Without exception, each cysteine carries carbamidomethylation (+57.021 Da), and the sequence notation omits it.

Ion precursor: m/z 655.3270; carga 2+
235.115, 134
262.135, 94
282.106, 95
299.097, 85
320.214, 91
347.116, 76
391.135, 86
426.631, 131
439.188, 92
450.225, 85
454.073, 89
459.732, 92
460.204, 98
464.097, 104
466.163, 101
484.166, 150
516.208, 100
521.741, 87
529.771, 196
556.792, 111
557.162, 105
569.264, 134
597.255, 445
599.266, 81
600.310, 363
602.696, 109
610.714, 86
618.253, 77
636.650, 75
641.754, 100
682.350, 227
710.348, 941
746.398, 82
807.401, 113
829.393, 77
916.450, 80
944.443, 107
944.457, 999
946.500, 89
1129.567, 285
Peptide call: HCWLLPHLAY
Match probability: 0.90
Close rivals: n/a
Monoisotopic mass: 1308.6437 Da
Mass error: -3.3 ppm
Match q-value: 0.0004
From protein: Receptor accessory protein 6 (Reep6, D3YTR1)
Location: 590-599
Species: Mus musculus
Measured neutral mass: 1308.639 Da
Peaks accounted for: 600.310 -> y5, 597.255 -> b4, 710.348 -> b5 +L, 807.401 -> b6 +P, 944.457 -> b7 +H, 466.163 -> b3-H2O, 569.264 -> a4, 682.350 -> a5, 347.116 -> internal CW, 460.204 -> internal CWL

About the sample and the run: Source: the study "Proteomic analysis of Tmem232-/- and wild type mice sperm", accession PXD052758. The sample under study is from Mus musculus. Sample conditions: material: sperm from caudal epididymis; time: 8 weeks old; multiplexed genotypes: Tmem232 knockout and wild type. Cleaved with trypsin. MS/MS acquired on timsTOF Pro. Fragments with a clear isotope pattern were recalculated as singly charged ions.